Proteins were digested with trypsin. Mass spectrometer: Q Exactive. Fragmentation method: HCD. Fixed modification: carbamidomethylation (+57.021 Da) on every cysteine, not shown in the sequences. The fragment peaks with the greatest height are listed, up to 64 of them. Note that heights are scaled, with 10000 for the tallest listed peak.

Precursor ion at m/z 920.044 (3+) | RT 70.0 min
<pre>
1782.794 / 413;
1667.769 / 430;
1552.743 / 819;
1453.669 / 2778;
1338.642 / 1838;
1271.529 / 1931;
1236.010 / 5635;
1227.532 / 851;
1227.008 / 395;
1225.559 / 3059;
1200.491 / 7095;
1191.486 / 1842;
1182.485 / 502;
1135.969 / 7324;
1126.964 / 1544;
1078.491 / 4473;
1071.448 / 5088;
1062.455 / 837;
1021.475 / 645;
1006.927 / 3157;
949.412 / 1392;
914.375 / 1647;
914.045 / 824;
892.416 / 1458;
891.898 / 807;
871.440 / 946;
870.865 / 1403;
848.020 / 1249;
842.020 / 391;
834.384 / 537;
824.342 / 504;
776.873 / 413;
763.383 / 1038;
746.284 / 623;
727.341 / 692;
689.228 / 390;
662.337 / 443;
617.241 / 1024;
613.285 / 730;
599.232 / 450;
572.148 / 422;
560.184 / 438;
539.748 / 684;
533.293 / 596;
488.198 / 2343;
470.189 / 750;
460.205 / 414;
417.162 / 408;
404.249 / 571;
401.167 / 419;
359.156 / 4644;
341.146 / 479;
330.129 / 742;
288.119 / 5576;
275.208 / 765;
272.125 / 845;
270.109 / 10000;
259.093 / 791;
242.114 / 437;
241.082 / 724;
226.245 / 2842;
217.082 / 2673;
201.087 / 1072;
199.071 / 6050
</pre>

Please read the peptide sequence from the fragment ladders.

The precursor sits at m/z 920.044 with charge 3+, so the neutral mass is 2757.110 Da.

Starting from water plus a proton (19.018), the y series reads from the C-terminus:
y2 275.208: +256.190 = maybe K + K
y3 404.249: +129.041 = E
y4 533.293: +129.044 = E
y5 662.337: +129.044 = E
y6 763.383: +101.046 = T
y8 1021.475: +258.092 = maybe E + E
y9 1078.491: +57.016 = G
y10 1225.559: +147.068 = F
y11 1338.642: +113.083 = L/I
y12 1453.669: +115.027 = D
y13 1552.743: +99.074 = V
y14 1667.769: +115.026 = D
y15 1782.794: +115.025 = D
Spacing between the final y ion and MH+: 975.32 = residues left unassigned

The b series goes from the N-terminus, and its starting value is a proton (1.007):
b2 217.082: +216.075 = possibly D + T, or E + S (order not shown)
b3 288.119: +71.037 = A
b4 359.156: +71.037 = A
b5 488.198: +129.042 = E
b6 617.241: +129.043 = E
b7 746.284: +129.043 = E

Given the precursor mass, the b ion at 746.284 and the y ion at 1782.794 break bonds that are 230.05 apart: maybe D + D

So far the sequence reads <216.075>AAEEE<230.05>DDVDLFG<258.092>TEEE<256.190>, with masses in place of the unread parts. Each L may be isoleucine.

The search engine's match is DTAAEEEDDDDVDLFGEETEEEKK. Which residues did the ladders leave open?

- DT: calculated 216.075, observed 216.075
- DD: calculated 230.054, observed 230.05
- EE: calculated 258.085, observed 258.092
- KK: calculated 256.190, observed 256.190
Total: 2757.115 Da calculated, 2757.110 Da from the precursor.

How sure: 99%
Matched peaks:
| m/z | ion |
|---|---|
| 199.07 | b2-H2O+ |
| 201.09 | int AE |
| 217.08 | b2+ |
| 241.08 | int EE-H2O |
| 259.09 | int EE |
| 270.11 | b3-H2O+ |
| 272.13 | int AAE |
| 275.21 | y2+ |
| 288.12 | b3+ |
| 330.13 | int AEE |
| 341.15 | b4-H2O+ |
| 359.16 | b4+ |
| 401.17 | int AAEE |
| 404.25 | y3+ |
| 417.16 | int GEET |
| 460.21 | a5+ |
| 470.19 | b5-H2O+ |
| 488.20 | b5+ |
| 533.29 | y4+ |
| 539.75 | y9++ |
| 599.23 | b6-H2O+ |
| 613.29 | y10++ |
| 617.24 | b6+ |
| 662.34 | y5+ |
| 727.34 | y12++ |
| 746.28 | b7+ |
| 763.38 | y6+ |
| 776.87 | y13++ |
| 824.34 | y21+++ |
| 834.38 | y14++ |
| 848.02 | y22+++ |
| 891.90 | y15++ |
| 914.05 | prec-H2O+++ |
| 914.38 | prec-NH3+++ |
| 949.41 | y16++ |
| 1006.93 | y17++ |
| 1021.48 | y8+ |
| 1071.45 | y18++ |
| 1078.49 | y9+ |
| 1126.96 | y19-H2O++ |
| 1135.97 | y19++ |
| 1191.49 | y20-H2O++ |
| 1200.49 | y20++ |
| 1225.56 | y10+ |
| 1227.01 | y21-H2O++ |
| 1236.01 | y21++ |
| 1271.53 | y22++ |
| 1338.64 | y11+ |
| 1453.67 | y12+ |
| 1552.74 | y13+ |
| 1667.77 | y14+ |
| 1782.79 | y15+ |